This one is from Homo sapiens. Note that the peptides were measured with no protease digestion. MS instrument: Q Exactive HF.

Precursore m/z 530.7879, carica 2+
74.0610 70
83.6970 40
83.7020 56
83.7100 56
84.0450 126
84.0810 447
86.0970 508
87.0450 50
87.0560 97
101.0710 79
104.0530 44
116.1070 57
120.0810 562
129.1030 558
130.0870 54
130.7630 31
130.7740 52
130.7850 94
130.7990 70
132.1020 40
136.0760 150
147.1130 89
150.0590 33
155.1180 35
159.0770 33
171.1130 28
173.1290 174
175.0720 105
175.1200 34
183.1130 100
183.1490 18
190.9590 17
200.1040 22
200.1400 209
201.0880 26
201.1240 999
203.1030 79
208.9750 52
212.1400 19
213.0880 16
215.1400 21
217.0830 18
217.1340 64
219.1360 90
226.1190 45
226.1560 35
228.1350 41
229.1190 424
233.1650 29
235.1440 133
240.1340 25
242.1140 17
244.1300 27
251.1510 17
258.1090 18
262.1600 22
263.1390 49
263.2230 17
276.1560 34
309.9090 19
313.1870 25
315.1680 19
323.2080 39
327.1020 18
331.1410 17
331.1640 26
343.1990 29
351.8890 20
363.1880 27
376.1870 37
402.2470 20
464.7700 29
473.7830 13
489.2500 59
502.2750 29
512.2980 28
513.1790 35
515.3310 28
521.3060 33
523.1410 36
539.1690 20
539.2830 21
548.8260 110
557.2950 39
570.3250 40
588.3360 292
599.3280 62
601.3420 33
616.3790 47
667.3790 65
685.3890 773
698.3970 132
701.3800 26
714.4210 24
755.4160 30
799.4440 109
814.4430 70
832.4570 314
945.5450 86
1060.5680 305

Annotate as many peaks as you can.
147.11 -> y1; 276.16 -> y2; 363.19 -> y3; 588.34 -> y5; 685.39 -> y6; 343.20 -> y6^2+; 832.46 -> y7; 945.55 -> y8; 229.12 -> b2; 376.19 -> b3; 129.10 -> y1-H2O; 130.09 -> y1-NH3; 570.33 -> y5-H2O; 667.38 -> y6-H2O; 814.44 -> y7-H2O; 201.12 -> a2; 1060.57 -> parent; 217.08 -> internal-SE; 226.16 -> internal-PK; 313.19 -> internal-PKS; 323.21 -> internal-PPK; 539.28 -> internal-PPKSE; 84.05 -> imm(E-H2O); 84.08 -> imm(K-NH3); 86.10 -> imm(L/I); 120.08 -> imm(F)

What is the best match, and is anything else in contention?
DIFPPKSEK
Probability correct: 0.99

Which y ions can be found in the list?
y1, y2, y3, y5, y6, y7 and y8.

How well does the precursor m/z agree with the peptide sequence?
m/z (calc) = 530.7873; error = +1.1 ppm.

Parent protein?
Migration and invasion-inhibitory protein (MIIP, Q5JXC2), residues 321 to 329.